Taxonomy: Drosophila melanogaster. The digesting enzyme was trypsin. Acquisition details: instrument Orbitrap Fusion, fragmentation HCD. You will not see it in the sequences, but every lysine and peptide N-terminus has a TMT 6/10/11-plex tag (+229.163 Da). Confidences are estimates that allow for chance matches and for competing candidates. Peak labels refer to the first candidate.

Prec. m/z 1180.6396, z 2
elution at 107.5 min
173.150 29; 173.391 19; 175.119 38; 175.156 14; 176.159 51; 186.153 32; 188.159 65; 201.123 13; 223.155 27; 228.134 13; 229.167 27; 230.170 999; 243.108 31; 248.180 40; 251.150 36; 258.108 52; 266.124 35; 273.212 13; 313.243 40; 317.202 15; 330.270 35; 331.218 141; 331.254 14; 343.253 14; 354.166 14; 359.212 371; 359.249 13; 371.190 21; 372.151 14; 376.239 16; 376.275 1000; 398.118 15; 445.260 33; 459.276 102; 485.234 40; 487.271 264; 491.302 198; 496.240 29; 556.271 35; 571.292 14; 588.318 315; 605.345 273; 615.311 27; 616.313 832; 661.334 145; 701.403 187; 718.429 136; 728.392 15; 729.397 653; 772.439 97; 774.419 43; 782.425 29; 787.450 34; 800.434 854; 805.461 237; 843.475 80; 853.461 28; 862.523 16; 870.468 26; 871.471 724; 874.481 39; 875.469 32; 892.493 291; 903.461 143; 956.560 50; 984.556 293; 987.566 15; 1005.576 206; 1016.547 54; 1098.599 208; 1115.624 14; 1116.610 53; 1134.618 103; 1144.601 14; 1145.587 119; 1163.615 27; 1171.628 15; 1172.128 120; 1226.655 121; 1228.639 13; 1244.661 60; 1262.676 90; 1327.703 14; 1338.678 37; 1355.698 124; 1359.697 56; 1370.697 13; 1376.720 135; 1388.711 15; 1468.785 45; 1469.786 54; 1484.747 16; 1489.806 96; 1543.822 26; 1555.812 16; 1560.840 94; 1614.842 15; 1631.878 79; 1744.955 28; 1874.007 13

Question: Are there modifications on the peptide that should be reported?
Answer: No, none.

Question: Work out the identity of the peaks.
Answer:
376.275  y1
491.302  y2
605.345  y3
718.429  y4
805.461  y5
892.493  y6
1005.576  y7
1134.618  y8
1262.676  y9
1376.720  y10
1489.806  y11
1560.840  y12
1631.878  y13
1744.955  y14
1874.007  y15
359.212  b1
487.271  b2
616.313  b3
729.397  b4
800.434  b5
871.471  b6
984.556  b7
1098.599  b8
1226.655  b9
1355.698  b10
1468.785  b11
1555.812  b12
359.249  y1-NH3
701.403  y4-NH3
787.450  y5-H2O
874.481  y6-H2O
875.469  y6-NH3
987.566  y7-H2O
1116.610  y8-H2O
1244.661  y9-H2O
1359.697  y10-NH3
1543.822  y12-NH3
1614.842  y13-NH3
782.425  b5-H2O
853.461  b6-H2O
1338.678  b10-NH3
331.218  a1
459.276  a2
588.318  a3
772.439  a5
843.475  a6
956.560  a7
1327.703  a10
1171.628  prec-H2O++
1172.128  prec-NH3++
201.123  int LS
228.134  int LN
243.108  int NQ
258.108  int QE
371.190  int QEL
372.151  int NQE
485.234  int LNQE
230.170  whole tag
1469.786  b11 M+1

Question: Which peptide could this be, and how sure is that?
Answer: EQELAALNQELSSLNDK, probability 99%

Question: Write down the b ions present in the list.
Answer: b1, b2, b3, b4, b5, b6, b7, b8, b9, b10, b11 and b12.

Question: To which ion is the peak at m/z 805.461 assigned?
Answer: That peak, m/z 805.461, is y5: the last 5 residues (SLNDK), charge 1+.